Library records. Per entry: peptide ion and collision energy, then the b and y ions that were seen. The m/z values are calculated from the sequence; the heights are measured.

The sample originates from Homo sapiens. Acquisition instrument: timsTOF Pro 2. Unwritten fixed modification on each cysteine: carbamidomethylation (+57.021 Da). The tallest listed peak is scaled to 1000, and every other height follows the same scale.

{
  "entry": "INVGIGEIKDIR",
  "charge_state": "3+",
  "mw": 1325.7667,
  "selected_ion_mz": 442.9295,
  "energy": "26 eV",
  "mass_to_charge": [228.1343, 266.1661, 288.2030, 384.2242, 403.2299, 500.7929, 531.3250, 550.3271, 607.3486, 644.4090, 683.3723, 773.4516, 830.4730, 943.5571, 1000.5786],
  "RelativeIntensity": [532, 542, 578, 661, 376, 826, 560, 504, 1000, 284, 605, 101, 761, 495, 560],
  "ion": ["b2", "y4^2+", "y2", "b4", "y3", "y9^2+", "y4", "y10^2+", "y11^2+", "y5", "b7", "y6", "y7", "y8", "y9"]
}

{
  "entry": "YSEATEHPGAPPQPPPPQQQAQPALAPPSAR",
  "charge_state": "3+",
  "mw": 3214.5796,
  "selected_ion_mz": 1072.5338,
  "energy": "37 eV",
  "mass_to_charge": [527.2936, 570.7515, 598.3307, 818.3315, 828.8863, 828.9445, 877.4708, 879.5047, 925.9972, 941.4420, 1043.4429, 1069.5005, 1078.6003, 1087.0792, 1169.0483, 1237.5483, 1345.1539, 1365.6069, 1656.8816],
  "RelativeIntensity": [925, 947, 873, 266, 617, 1000, 489, 1000, 787, 149, 553, 106, 223, 1000, 638, 500, 479, 298, 468],
  "ion": ["y5", "b11^2+", "y6", "b7", "b16^2+", "y16^2+", "y17^2+", "y9", "y18^2+", "b18^2+", "b10", "b20^2+", "y11", "y21^2+", "b22^2+", "b12", "b26^2+", "b13", "y16"]
}

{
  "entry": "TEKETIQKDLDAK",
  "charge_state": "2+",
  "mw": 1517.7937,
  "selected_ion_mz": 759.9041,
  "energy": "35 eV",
  "mass_to_charge": [359.1925, 446.2609, 488.2351, 561.2878, 689.3828, 702.3668, 817.4414, 930.5255, 1073.5474, 1160.6157, 1301.6583],
  "RelativeIntensity": [745, 267, 1000, 533, 422, 611, 456, 233, 533, 456, 467],
  "ion": ["b3", "y4", "b4", "y5", "y6", "b6", "y7", "y8", "b9", "y10", "b11"]
}

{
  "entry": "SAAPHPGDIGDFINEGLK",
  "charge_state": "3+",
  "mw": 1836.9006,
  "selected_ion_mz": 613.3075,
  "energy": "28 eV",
  "mass_to_charge": [260.1969, 317.2183, 327.1663, 367.1668, 410.7318, 423.7089, 446.2609, 452.2196, 464.2252, 468.2453, 496.7560, 509.7331, 560.3038, 583.2673, 618.2994, 639.8093, 673.3879, 687.8486, 696.8307, 733.3264, 756.3781, 761.3521, 804.9045, 820.4564, 840.4230, 846.4048, 846.4105, 875.9416, 903.4319, 935.4833, 992.5048, 1018.4589, 1105.5887, 1165.5272, 1277.6372, 1374.6899],
  "RelativeIntensity": [363, 162, 52, 380, 223, 310, 249, 319, 424, 179, 96, 489, 1000, 327, 253, 341, 681, 432, 375, 288, 249, 380, 432, 764, 957, 336, 489, 288, 389, 175, 245, 419, 236, 157, 266, 301],
  "ion": ["y2", "y3", "b4", "b8^2+", "y7^2+", "b9^2+", "y4", "b10^2+", "b5", "y8^2+", "y9^2+", "b11^2+", "y5", "b12^2+", "b7", "b13^2+", "y6", "y13^2+", "b14^2+", "b8", "y14^2+", "b15^2+", "y15^2+", "y7", "y16^2+", "b17^2+", "b9", "y17^2+", "b10", "y8", "y9", "b11", "y10", "b12", "y12", "y13"]
}